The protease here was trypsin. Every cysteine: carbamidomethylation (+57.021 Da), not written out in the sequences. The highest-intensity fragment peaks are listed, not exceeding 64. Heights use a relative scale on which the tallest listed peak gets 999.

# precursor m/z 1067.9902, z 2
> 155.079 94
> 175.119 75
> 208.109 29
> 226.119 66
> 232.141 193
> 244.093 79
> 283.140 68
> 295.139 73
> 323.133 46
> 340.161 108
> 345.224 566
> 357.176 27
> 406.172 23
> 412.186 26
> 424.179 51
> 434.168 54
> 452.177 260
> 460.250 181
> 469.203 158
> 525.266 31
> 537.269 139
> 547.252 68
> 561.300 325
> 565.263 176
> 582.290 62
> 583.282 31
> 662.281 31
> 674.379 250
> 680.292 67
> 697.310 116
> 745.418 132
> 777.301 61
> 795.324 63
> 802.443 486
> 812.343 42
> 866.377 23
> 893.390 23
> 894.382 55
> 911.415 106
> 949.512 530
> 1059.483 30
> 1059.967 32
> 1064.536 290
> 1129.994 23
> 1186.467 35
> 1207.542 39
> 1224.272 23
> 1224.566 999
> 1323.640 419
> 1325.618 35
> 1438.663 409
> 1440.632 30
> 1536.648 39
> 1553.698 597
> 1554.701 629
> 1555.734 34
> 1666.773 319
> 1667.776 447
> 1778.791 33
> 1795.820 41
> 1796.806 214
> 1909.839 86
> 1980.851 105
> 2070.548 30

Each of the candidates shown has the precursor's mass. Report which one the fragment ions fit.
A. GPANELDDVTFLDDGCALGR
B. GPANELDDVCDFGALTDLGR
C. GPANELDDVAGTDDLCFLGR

B = GPANELDDVCDFGALTDLGR.

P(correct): 0.99
Fragment assignments: y11 (1224.566), y14 M+1 (1554.701), y14 (1553.698), y3 (345.224), y9 (949.512), y8 (802.443), y15 M+1 (1667.776), y12 (1323.640), y13 (1438.663), y5 (561.300), y15 (1666.773), y10 (1064.536), b5-NH3 (452.177), y6 (674.379), y2 (232.141), y4 (460.250), b6-NH3 (565.263), b5 (469.203), y7 (745.418), b7 (697.310), b4 (340.161), b9 (911.415), b2 (155.079), y17 (1909.839), internal-NE (244.093), y1 (175.119), internal-PAN (283.140), b7-NH3 (680.292), b3 (226.119), b8-NH3 (795.324), b6 (582.290), b9-NH3 (894.382), b4-NH3 (323.133), b8 (812.343), y16 (1795.820), y14-NH3 (1536.648), y11-NH3 (1207.542), b11 (1186.467), y16-NH3 (1778.791), internal-PANEL (525.266), parent-NH3^2 (1059.483), b3-H2O (208.109), internal-NEL (357.176), internal-PANE (412.186), b9-H2O (893.390)